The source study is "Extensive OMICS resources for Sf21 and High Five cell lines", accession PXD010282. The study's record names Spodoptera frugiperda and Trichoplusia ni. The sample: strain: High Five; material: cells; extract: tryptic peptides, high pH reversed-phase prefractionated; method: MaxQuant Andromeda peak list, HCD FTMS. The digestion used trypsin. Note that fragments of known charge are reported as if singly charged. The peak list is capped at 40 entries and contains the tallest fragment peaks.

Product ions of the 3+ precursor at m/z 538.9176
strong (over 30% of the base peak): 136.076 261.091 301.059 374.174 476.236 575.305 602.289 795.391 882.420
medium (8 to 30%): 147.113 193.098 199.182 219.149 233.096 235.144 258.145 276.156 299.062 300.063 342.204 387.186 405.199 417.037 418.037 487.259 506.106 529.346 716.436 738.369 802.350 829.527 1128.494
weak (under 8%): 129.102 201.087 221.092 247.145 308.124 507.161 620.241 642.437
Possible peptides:
- MELIDMSGYVAEEK	0.99
PTMs: none
Chemical formula: C69H111N15O25S2
Theoretical neutral mass: 1613.7317 Da
Backbone bonds with an ion: 12 of 13
Precursor neutral mass: 1613.731 Da
Fragment matches: y4 = 476.24, y5 = 575.31, Y immonium = 136.08, y7 = 795.39, b2 = 261.09, y8 = 882.42, b5 = 602.29, b3 = 374.17, y6 = 738.37, y2 = 276.16, y3 = 405.20, y2-H2O = 258.15, y3-H2O = 387.19, int(LID) = 342.20, a2 = 233.10, int(GY-CO) = 193.10, y1 = 147.11, b7-H2O = 802.35, b4 = 487.26, y10 = 1128.49, int(GY) = 221.09, int(AE) = 201.09, int(SGY) = 308.12, y1-H2O = 129.10